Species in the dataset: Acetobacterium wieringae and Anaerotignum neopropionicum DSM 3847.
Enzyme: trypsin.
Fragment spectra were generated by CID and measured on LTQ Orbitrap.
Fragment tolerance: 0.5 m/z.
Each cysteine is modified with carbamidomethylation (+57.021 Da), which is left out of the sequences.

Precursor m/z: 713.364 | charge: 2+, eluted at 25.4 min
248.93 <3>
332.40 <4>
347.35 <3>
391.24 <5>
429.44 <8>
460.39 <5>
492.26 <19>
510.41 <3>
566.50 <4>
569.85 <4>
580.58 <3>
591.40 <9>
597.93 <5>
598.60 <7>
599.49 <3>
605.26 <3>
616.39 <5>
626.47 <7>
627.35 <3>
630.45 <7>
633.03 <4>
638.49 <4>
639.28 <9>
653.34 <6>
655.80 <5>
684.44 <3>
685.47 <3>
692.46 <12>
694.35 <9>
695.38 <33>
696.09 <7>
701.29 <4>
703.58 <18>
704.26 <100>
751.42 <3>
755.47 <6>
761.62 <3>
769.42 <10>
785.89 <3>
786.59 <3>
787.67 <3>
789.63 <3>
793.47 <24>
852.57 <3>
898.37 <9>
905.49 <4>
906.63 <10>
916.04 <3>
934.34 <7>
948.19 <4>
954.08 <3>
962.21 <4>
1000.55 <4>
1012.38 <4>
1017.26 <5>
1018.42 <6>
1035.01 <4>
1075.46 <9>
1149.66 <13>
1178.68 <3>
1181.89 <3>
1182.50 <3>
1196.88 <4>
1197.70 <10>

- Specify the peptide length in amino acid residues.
  The peptide is 12 residues long.

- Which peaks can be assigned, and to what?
  492.26 = y4 | 591.40 = y5 +V | 692.46 = y6 +T | 793.47 = y7 +T | 906.63 = y8 +L | 1149.66 = y10 +NE | 616.39 = b5-NH3 | 704.26 = precursor-H2O++

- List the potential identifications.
  YINELTTVTSER [0.99]

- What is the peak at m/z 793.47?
  The ion y7 gives the peak at m/z 793.47; it corresponds to the last 7 residues (TTVTSER), charge 1+.